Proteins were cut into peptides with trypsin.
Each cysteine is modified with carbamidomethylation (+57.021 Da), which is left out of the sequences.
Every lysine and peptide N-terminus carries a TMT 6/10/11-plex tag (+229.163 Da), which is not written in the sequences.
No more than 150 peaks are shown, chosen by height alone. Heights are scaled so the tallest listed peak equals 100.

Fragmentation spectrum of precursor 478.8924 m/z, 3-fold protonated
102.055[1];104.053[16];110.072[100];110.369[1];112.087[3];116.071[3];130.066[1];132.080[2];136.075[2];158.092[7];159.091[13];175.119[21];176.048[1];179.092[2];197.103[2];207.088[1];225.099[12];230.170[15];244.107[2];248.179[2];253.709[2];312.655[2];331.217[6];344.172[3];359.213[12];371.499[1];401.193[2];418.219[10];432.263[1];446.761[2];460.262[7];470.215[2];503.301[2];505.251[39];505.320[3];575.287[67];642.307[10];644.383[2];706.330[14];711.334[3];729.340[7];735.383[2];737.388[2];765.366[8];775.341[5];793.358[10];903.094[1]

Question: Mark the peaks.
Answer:
ion	m/z
imm E	102.055
imm M	104.053
imm H	110.072
imm R-NH3	112.087
y1-NH3	158.092
imm W	159.091
y1	175.119
int(SH-CO)	197.103
int(SH-H2O)	207.088
int(SH)	225.099
cleaved tag	230.170
int(GW)	244.107
y5-H2O^2+	312.655
a1	331.217
y2-NH3	344.172
b1	359.213
y3-NH3	401.193
y3	418.219
a2	432.263
b2	460.262
y4	505.251
b3	575.287
y5	642.307
b4	706.330
y6-H2O	711.334
y6	729.340
a5	765.366
b5-H2O	775.341
b5	793.358

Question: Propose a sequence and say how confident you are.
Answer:
1. ETDMSHSGWR | 0.99

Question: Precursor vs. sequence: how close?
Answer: m/z (calc) = 478.8926; error = -0.5 ppm.